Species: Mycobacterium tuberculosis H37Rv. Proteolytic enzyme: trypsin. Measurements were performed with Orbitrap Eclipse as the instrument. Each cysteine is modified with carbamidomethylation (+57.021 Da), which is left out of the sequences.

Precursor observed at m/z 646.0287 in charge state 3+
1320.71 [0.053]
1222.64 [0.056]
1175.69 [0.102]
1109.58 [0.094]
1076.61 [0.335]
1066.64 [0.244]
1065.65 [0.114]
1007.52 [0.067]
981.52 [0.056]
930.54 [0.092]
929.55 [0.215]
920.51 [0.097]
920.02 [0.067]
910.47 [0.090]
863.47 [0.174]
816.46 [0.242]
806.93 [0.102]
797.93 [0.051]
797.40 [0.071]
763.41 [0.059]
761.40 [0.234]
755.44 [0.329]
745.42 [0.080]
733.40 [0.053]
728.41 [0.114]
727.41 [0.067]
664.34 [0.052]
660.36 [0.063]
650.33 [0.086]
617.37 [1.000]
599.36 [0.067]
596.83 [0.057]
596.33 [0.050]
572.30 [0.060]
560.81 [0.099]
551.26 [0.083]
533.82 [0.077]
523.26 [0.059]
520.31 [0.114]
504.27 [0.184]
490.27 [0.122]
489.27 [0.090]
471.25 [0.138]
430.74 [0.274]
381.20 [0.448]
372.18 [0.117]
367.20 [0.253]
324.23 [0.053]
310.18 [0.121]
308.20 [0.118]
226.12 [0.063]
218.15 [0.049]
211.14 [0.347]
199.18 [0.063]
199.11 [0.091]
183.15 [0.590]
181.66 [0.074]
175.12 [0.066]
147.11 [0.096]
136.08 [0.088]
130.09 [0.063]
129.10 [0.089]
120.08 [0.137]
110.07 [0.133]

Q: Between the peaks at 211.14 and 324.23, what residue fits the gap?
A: The gap comes to 113.09. The residue that fits is leucine or isoleucine (L/I), residue mass 113.08.

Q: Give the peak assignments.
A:
| m/z | ion |
|---|---|
| 147.11 | y1 |
| 310.18 | y2 |
| 520.31 | y4 |
| 617.37 | y5 |
| 745.42 | y6 |
| 816.46 | y7 |
| 929.55 | y8 |
| 1076.61 | y9 |
| 1175.69 | y10 |
| 806.93 | y14^2 |
| 863.47 | y15^2 |
| 920.02 | y16^2 |
| 211.14 | b2 |
| 324.23 | b3 |
| 761.40 | b7 |
| 381.20 | b7^2 |
| 430.74 | b8^2 |
| 1007.52 | b9 |
| 504.27 | b9^2 |
| 560.81 | b10^2 |
| 596.33 | b11^2 |
| 660.36 | b12^2 |
| 129.10 | y1-H2O |
| 130.09 | y1-NH3 |
| 728.41 | y6-NH3 |
| 797.93 | y14-H2O^2 |
| 183.15 | a2 |
| 733.40 | a7 |
| 226.12 | int. QP |
| 308.20 | int. PPL |
| 110.07 | immonium H |
| 120.08 | immonium F |
| 136.08 | immonium Y |
| 596.83 | b11^2+i |
| 920.51 | y16^2+i |

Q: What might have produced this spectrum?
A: PLIENGHVFLAQPPLYK - 99%

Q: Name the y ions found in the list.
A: y1, y2, y4, y5, y6, y7, y8, y9, y10, y14, y15 and y16.

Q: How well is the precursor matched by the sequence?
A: The m/z should be 646.0279 in theory, so the error is +1.3 ppm.

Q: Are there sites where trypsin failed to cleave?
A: None.